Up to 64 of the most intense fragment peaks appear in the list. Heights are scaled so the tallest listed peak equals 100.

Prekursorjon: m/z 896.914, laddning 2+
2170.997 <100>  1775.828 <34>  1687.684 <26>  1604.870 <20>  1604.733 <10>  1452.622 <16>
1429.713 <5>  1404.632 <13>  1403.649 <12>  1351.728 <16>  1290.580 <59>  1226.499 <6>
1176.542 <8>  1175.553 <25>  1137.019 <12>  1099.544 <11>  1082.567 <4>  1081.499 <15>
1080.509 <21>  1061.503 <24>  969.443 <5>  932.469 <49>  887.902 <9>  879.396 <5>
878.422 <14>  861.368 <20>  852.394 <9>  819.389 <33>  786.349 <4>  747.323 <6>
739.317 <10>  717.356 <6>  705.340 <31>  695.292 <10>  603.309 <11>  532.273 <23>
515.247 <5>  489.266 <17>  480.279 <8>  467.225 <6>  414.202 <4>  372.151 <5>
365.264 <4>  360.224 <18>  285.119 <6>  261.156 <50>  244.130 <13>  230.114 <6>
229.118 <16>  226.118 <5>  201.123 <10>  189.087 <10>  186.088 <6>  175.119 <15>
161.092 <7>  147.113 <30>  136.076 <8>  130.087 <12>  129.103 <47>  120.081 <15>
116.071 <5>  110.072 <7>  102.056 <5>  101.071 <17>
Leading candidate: STGGSLDNELNSEEVNK
Reliability: confident, 99%
Not ruled out: none found
Modifications: none
Formula: C71H117N21O33
Calculated monoisotopic mass: 1791.8123 Da
Explained intensity: 50%
Bonds covered: 12 of 16
Neutral mass: 1791.813 Da
Stretches of unproven order: S1-T2, G3-S5, S12-E13
Annotated peaks: 1290.580 y11; 261.156 y2; 932.469 y8; 129.103 y1-H2O; 819.389 y7; 705.340 y6; 147.113 y1; 1175.553 y10; 1061.503 y9; 861.368 b9; 360.224 y3; 489.266 y4; 229.118 int. LD; 244.130 y2-NH3; 1403.649 y12; 130.087 y1-NH3; 1604.733 y15; 189.087 b2; 201.123 int. SL; 887.902 precursor-H2O 2+; 161.092 a2; 285.119 b4-H2O; 372.151 b5-H2O; 102.056 E immonium

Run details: Material from Gallus gallus was analysed. Experimental condition: material: mitotic chromosome scaffold; silac mix: SMC2 on versus SMC2 off. Proteolysis was carried out with trypsin. Instrument = LTQ Orbitrap Velos.